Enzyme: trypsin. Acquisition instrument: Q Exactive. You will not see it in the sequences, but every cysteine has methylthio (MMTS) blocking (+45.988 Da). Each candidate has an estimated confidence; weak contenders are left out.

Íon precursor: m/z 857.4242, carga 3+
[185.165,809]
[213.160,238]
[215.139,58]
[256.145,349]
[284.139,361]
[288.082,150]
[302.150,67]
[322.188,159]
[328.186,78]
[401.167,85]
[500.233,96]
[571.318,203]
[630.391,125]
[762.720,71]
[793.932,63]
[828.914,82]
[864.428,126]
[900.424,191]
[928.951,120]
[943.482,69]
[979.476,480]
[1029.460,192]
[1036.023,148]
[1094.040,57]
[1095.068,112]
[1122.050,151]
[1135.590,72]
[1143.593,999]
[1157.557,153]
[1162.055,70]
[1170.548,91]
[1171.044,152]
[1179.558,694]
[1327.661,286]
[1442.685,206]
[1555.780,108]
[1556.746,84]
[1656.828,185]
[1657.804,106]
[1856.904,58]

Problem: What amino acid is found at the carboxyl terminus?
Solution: Arginine, symbol R.

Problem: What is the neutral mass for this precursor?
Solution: That works out to 2569.251 Da: (m/z − 1.00728) × 3.

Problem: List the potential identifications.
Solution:
* VIDGDITEATIDGLKEGTQYEFR (confidence 0.99)

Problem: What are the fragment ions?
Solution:
- a2, 185.17
- b2, 213.16
- IT internal, 215.14
- DGD internal, 288.08
- y2, 322.19
- b3, 328.19
- IDGD internal, 401.17
- b5, 500.23
- y14²⁺, 828.91
- b17²⁺, 864.43
- y7, 900.42
- y16²⁺, 928.95
- y17²⁺, 979.48
- y8, 1029.46
- y18²⁺, 1036.02
- y20²⁺, 1122.05
- y9, 1157.56
- y21-H2O²⁺, 1170.55
- y21-NH3²⁺, 1171.04
- y21²⁺, 1179.56
- y11, 1327.66
- y12, 1442.69
- y13, 1555.78
- y14, 1656.83
- y16, 1856.90